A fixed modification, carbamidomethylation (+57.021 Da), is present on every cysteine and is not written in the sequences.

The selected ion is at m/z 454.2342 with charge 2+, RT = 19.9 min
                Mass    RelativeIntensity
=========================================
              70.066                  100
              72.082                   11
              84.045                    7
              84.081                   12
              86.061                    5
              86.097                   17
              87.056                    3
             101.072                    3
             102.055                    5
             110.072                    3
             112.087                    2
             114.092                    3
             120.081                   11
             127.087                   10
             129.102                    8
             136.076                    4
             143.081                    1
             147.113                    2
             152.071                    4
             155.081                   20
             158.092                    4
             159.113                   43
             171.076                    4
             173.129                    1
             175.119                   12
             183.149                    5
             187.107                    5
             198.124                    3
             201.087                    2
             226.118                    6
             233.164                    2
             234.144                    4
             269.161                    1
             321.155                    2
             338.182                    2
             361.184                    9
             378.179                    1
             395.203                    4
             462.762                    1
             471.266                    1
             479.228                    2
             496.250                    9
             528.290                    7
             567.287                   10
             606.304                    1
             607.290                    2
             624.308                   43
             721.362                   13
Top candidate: SVPGATGYR, probability 0.99
Modifications: none
Error: -2.3 ppm
Explained intensity: 73%
Organism: Homo sapiens
Annotated peaks:
| m/z | ion |
|---|---|
| 70.07 | imm(P) |
| 72.08 | imm(V) |
| 112.09 | imm(R-NH3) |
| 127.09 | internal PG-CO |
| 136.08 | imm(Y) |
| 155.08 | internal PG |
| 158.09 | y1-NH3 |
| 159.11 | a2 |
| 175.12 | y1 |
| 187.11 | b2 |
| 226.12 | internal PGA |
| 321.16 | y2-NH3 |
| 338.18 | y2 |
| 361.18 | y7++ |
| 378.18 | y3-NH3 |
| 395.20 | y3 |
| 479.23 | y4-NH3 |
| 496.25 | y4 |
| 567.29 | y5 |
| 606.30 | y6-H2O |
| 624.31 | y6 |
| 721.36 | y7 |

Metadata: Biological source: Homo sapiens. The sample: material: skin, inner arm (sun-protected). Enzyme: trypsin. Instrument: LTQ Orbitrap Velos.